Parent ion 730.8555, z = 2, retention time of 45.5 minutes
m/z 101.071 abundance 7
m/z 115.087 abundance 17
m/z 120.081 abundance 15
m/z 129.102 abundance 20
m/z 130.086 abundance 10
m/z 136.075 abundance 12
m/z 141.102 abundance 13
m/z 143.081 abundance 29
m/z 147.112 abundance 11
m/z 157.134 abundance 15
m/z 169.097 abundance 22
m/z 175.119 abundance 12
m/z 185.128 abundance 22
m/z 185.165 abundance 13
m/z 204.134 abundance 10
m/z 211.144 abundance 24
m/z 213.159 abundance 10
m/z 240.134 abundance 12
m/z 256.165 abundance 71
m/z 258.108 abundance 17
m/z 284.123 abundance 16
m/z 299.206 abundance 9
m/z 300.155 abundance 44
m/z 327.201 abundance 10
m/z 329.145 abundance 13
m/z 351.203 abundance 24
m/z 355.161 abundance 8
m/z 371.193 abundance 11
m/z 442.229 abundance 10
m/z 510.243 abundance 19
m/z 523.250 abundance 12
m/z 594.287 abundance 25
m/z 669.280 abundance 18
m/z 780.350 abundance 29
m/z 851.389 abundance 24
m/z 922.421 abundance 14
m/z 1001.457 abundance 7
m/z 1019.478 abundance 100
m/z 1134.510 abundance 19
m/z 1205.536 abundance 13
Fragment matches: a2 = 115.09; imm(F) = 120.08; y1-H2O = 129.10; y1-NH3 = 130.09; internal PA-CO = 141.10; b2 = 143.08; y1 = 147.11; internal AL-CO = 157.13; internal PA = 169.10; internal AL = 185.13; y2 = 204.13; internal PAA = 240.13; b3 = 256.17; internal AGE = 258.11; internal ADP = 284.12; a4 = 299.21; internal LAD = 300.16; b4 = 327.20; internal AAGE = 329.15; y3 = 351.20; internal ADPA = 355.16; internal ALAD = 371.19; b5 = 442.23; y11(2+) = 510.24; y5 = 523.25; y6 = 594.29; y8 = 780.35; y9 = 851.39; y10 = 922.42; y11 = 1019.48; y12 = 1134.51; y13 = 1205.54
Candidate: AALADPAAGEAGDFGK 0.99
PTMs: none; Calculated mass: 1459.6943 Da; Error: +1.5 ppm; Backbone bonds with an ion: 12 of 15; Source protein: Aspartate/homoserine dehydrogenase NAD-binding domain-containing protein (PANT1444_LOCUS6603, A0A7S0HGD6); Residues: 122-137; Measured neutral mass: 1459.696 Da; Residues the ladder does not order: G9-E10, G12-D13

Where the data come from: Sampled organism(s): Phaeocystis antarctica. For digestion, trypsin was used. Which instrument? Q Exactive.